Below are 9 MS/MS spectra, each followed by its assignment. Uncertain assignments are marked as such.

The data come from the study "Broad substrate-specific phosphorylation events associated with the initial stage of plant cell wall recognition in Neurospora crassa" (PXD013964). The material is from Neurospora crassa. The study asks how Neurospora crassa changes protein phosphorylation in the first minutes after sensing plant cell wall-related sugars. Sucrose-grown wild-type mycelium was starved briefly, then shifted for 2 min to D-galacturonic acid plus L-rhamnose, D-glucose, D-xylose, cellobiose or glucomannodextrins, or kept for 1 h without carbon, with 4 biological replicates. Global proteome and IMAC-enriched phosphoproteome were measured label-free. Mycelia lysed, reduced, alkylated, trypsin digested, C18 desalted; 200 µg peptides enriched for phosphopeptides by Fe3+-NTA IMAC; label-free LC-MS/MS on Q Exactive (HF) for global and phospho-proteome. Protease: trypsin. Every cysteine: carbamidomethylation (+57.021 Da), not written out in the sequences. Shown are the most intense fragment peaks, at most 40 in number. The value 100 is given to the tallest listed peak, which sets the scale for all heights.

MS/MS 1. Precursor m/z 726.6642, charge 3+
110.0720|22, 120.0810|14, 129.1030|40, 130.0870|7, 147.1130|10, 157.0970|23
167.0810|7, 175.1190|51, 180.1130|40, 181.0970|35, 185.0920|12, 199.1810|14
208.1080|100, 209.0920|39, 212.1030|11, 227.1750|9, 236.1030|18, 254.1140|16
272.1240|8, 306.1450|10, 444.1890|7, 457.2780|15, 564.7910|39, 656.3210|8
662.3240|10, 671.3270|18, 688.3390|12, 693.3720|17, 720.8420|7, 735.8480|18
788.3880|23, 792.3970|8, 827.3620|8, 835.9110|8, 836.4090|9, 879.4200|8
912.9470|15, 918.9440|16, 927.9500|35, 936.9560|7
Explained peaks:
m/z 208.1080: b2-H2O
m/z 175.1190: y1
m/z 209.0920: b2-NH3
m/z 564.7910: y9²⁺
m/z 927.9500: y17-H3PO4²⁺
m/z 157.0970: PS-CO internal
m/z 788.3880: y6
m/z 110.0720: immonium H
m/z 671.3270: y12-H3PO4²⁺
m/z 735.8480: y13-H3PO4²⁺
m/z 254.1140: PSS-H2O internal
m/z 120.0810: immonium F
m/z 185.0920: PS internal
m/z 306.1450: b3-NH3
m/z 836.4090: y15-H3PO4²⁺ 13C
m/z 835.9110: y15-H3PO4²⁺
m/z 879.4200: y16-H3PO4²⁺
m/z 792.3970: y14-H3PO4²⁺
m/z 272.1240: PSS internal
m/z 167.0810: PS-H2O internal
Peptide: QPPSSIEGSS(ph)PSRPTMFHR (75%); or QPPSSIEGS(ph)SPSRPTMFHR (25%)
Positional isomers that this scan does not fully resolve.

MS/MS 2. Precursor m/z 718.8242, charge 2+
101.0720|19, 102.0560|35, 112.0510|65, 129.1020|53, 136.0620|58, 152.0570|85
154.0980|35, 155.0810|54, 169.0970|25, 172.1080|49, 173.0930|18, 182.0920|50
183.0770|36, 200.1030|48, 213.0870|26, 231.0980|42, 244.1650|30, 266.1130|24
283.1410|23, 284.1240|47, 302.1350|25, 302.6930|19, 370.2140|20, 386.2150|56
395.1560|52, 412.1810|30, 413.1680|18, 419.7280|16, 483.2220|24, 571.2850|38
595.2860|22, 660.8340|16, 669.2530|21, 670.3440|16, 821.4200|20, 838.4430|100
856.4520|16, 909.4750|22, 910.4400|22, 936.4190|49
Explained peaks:
m/z 838.4430: y9-H3PO4
m/z 155.0810: AT-H2O internal
m/z 129.1020: y1-H2O
m/z 182.0920: b2-H2O
m/z 172.1080: a2
m/z 936.4190: y9
m/z 200.1030: b2
m/z 284.1240: b3-NH3
m/z 231.0980: TE internal
m/z 571.2850: y6-H3PO4
m/z 183.0770: b2-NH3
m/z 102.0560: immonium E
m/z 412.1810: b4-H2O
m/z 244.1650: y2
m/z 213.0870: TE-H2O internal
m/z 302.1350: ATE internal
m/z 169.0970: AP internal
m/z 483.2220: b5-H2O
m/z 283.1410: b3-H2O
m/z 909.4750: y10-H3PO4
m/z 669.2530: y6
m/z 370.2140: y4-H3PO4
m/z 101.0720: a1
m/z 413.1680: b4-NH3
m/z 173.0930: AT internal
m/z 419.7280: y9-H3PO4²⁺
m/z 670.3440: y7-H3PO4
Peptide: QATEAPAVSNGS(ph)PK (90%); or QATEAPAVS(ph)NGSPK (5%)
Positional isomers that this scan does not fully resolve.

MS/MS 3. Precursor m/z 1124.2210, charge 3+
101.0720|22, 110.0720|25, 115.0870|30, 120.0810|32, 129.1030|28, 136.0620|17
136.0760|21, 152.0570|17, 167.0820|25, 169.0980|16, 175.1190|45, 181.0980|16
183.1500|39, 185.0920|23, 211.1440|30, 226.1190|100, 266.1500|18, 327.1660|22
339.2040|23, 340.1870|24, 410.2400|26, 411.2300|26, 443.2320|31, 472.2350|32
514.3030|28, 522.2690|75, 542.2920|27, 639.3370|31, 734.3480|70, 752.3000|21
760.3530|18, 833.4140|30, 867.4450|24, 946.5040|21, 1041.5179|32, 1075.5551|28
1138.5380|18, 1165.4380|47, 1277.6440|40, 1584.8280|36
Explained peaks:
m/z 522.2690: y4
m/z 734.3480: y6
m/z 1165.4380: b10
m/z 175.1190: y1
m/z 1584.8280: y14
m/z 639.3370: PIEAVE internal
m/z 833.4140: y7
m/z 1075.5551: y9
m/z 410.2400: PQIA internal
m/z 340.1870: PIE internal
m/z 339.2040: PQI internal
m/z 101.0720: immonium Q
m/z 946.5040: y8
m/z 136.0760: immonium Y
m/z 181.0980: b2-H3PO4
Peptide: T(ph)PSPTEESQQPQIAIVPIEAVEIVPDSPYR (55%); or TPS(ph)PTEESQQPQIAIVPIEAVEIVPDSPYR (20%); or TPSPTEES(ph)QQPQIAIVPIEAVEIVPDSPYR (5%)
Positional isomers that this scan does not fully resolve.

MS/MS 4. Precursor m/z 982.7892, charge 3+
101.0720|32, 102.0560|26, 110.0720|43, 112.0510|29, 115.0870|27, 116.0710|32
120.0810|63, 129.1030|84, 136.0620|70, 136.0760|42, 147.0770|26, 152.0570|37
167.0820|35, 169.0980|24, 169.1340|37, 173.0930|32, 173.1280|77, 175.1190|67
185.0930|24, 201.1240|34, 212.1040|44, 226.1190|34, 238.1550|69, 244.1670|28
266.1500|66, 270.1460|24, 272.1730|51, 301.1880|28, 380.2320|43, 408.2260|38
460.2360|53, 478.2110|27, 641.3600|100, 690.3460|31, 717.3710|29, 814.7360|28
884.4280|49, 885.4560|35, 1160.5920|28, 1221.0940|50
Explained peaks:
m/z 129.1030: y1-H2O
m/z 1221.0940: y23²⁺
m/z 212.1040: b3-H3PO4
m/z 408.2260: b5-H3PO4
m/z 1160.5920: y11
m/z 115.0870: a2
m/z 102.0560: immonium E
Peptide: AAS(ph)PVPDANTEKPVAEEPSKVAEEASDK (60%)

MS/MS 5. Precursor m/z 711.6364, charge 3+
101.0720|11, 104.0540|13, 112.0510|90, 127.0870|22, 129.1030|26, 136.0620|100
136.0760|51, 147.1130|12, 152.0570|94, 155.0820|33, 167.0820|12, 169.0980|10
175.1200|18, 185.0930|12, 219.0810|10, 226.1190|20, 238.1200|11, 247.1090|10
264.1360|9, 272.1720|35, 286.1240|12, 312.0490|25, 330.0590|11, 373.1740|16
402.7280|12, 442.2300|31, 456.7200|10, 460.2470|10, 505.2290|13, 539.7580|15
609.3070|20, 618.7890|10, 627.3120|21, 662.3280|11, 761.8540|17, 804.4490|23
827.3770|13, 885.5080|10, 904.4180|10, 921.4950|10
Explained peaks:
m/z 136.0760: immonium Y
m/z 442.2300: y4-H3PO4
m/z 129.1030: y1-H2O
m/z 627.3120: y7-H3PO4
m/z 609.3070: b6
m/z 147.1130: y1
m/z 101.0720: immonium Q
m/z 238.1200: b3-H2O
m/z 904.4180: y10-H3PO4
m/z 169.0980: b2
Peptide: APSQPQYSGSGAGGYGGAPS(ph)EK (85%)

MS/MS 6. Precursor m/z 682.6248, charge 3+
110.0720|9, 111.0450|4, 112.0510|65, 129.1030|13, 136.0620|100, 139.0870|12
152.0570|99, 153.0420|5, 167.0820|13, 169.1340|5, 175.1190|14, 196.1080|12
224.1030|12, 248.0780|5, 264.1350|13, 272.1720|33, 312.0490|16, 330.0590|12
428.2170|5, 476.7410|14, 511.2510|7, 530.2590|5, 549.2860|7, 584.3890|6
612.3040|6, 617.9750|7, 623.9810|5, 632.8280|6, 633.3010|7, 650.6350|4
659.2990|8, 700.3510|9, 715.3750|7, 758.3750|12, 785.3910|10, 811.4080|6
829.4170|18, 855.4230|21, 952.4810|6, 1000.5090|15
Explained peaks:
m/z 272.1720: y2
m/z 855.4230: y7
m/z 829.4170: b8-H3PO4
m/z 476.7410: y8²⁺
m/z 175.1190: y1
m/z 758.3750: y6
m/z 659.2990: y5
m/z 511.2510: y9-H3PO4²⁺
m/z 952.4810: y8
m/z 428.2170: y7²⁺
m/z 530.2590: y4
Peptide: S(ph)TSREGTKS(ph)PPVEEEPR (50%); or STS(ph)REGTKS(ph)PPVEEEPR (20%); or STSREGT(ph)KS(ph)PPVEEEPR (15%); or ST(ph)SREGTKS(ph)PPVEEEPR (10%)
Positional isomers that this scan does not fully resolve.

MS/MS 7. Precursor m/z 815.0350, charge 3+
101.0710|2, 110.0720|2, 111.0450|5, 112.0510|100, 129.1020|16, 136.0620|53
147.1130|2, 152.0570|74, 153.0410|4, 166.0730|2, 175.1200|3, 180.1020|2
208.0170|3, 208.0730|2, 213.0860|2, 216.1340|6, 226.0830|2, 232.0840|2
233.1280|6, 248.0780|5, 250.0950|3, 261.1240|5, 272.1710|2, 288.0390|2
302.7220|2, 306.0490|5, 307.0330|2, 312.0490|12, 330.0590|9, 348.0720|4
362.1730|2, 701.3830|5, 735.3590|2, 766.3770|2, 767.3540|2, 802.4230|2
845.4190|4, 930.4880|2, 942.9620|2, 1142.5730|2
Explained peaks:
m/z 129.1020: y1-H2O
m/z 216.1340: b2
m/z 701.3830: y7
m/z 1142.5730: y12
m/z 930.4880: y10
m/z 802.4230: y8
m/z 147.1130: y1
Peptide: SKTTAS(ph)PRGS(ph)PAPDGATPTGPTTK (40%); or SKTT(ph)ASPRGS(ph)PAPDGATPTGPTTK (15%); or SKT(ph)TASPRGS(ph)PAPDGATPTGPTTK (15%); or S(ph)KTTASPRGS(ph)PAPDGATPTGPTTK (10%)
Positional isomers that this scan does not fully resolve.

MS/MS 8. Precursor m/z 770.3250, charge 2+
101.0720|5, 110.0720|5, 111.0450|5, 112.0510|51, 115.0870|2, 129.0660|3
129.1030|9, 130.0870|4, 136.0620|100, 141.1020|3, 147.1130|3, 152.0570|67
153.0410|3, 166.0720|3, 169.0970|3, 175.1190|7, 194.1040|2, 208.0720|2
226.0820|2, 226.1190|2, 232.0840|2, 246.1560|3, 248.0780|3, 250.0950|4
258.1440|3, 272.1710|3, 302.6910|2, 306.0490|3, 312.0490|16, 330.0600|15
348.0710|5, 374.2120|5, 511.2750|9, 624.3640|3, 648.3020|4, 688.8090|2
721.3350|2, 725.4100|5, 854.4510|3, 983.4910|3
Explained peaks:
m/z 511.2750: y4
m/z 175.1190: y1
m/z 725.4100: y6
m/z 374.2120: y3
m/z 101.0720: a2
m/z 110.0720: immonium H
m/z 246.1560: y2
m/z 624.3640: y5
m/z 854.4510: y7
m/z 983.4910: y8
m/z 129.0660: b2
m/z 721.3350: precursor-H3PO4²⁺
Peptide: GAS(ph)SSSEETIHQAR (35%); or GASSS(ph)SEETIHQAR (20%); or GASS(ph)SSEETIHQAR (20%); or GASSSS(ph)EETIHQAR (15%)
Positional isomers that this scan does not fully resolve.

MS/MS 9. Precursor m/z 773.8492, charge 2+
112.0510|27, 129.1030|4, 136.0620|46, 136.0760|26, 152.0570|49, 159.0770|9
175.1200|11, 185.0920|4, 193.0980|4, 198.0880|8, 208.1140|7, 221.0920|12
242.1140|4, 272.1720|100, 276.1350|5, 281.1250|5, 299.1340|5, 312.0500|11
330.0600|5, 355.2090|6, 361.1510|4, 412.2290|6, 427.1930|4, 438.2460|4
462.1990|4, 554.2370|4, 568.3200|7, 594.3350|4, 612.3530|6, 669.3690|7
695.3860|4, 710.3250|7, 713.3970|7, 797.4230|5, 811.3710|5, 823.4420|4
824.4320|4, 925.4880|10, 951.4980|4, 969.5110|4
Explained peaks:
m/z 272.1720: y2
m/z 136.0760: immonium Y
m/z 221.0920: b2
m/z 175.1200: y1
m/z 159.0770: GT internal
m/z 713.3970: y7-H3PO4
m/z 710.3250: y6
m/z 612.3530: y6-H3PO4
m/z 355.2090: y3-H3PO4
m/z 811.3710: y7
m/z 554.2370: y4
m/z 193.0980: a2
m/z 969.5110: y10-H3PO4
m/z 462.1990: b5-H2O
m/z 361.1510: b4-H2O
Peptide: YGTGTGAQTGVTT(ph)PR (98%)